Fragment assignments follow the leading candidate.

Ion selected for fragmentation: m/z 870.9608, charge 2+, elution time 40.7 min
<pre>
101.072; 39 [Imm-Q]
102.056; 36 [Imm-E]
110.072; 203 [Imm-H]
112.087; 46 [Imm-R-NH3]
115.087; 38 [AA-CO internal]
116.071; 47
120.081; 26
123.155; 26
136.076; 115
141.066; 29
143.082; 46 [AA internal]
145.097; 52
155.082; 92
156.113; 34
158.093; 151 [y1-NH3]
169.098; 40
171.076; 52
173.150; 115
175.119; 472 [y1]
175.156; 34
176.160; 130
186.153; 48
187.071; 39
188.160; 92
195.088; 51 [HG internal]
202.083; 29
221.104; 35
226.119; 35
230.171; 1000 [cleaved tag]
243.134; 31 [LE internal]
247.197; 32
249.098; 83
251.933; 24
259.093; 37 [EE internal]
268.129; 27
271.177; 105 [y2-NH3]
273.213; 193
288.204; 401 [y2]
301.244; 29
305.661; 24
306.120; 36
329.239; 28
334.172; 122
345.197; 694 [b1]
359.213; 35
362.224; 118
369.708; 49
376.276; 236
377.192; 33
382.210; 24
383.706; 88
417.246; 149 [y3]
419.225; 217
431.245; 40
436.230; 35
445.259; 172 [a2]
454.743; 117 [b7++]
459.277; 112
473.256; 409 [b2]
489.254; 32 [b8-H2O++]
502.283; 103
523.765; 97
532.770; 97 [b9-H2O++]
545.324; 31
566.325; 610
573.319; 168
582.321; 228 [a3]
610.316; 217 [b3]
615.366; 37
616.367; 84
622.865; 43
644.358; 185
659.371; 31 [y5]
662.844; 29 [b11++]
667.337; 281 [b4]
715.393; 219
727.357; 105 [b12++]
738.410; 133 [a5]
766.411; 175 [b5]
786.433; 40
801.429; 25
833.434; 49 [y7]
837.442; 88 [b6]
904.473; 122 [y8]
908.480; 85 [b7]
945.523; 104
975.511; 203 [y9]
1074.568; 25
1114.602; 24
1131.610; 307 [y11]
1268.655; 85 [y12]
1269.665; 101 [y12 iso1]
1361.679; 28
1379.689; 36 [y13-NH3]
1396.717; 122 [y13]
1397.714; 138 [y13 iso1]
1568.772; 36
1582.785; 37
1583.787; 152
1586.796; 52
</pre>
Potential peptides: {"[TMT6plex]-DQHGVAASSLEELR": "almost certain"}
Mods: a TMT 6/10/11-plex tag on the N-terminus; Molecular formula: C70[13C]4H122N21[15N]O26; Protein match: DNA fragmentation factor subunit alpha (Dffa, O54786); Protein's organism: Mus musculus

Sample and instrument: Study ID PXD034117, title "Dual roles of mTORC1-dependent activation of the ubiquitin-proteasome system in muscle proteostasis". The sample under study is from Mus musculus. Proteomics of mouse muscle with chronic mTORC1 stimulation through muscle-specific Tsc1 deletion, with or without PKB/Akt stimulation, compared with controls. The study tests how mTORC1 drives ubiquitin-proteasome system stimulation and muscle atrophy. Digestion was done with trypsin. Instrument: Q Exactive HF.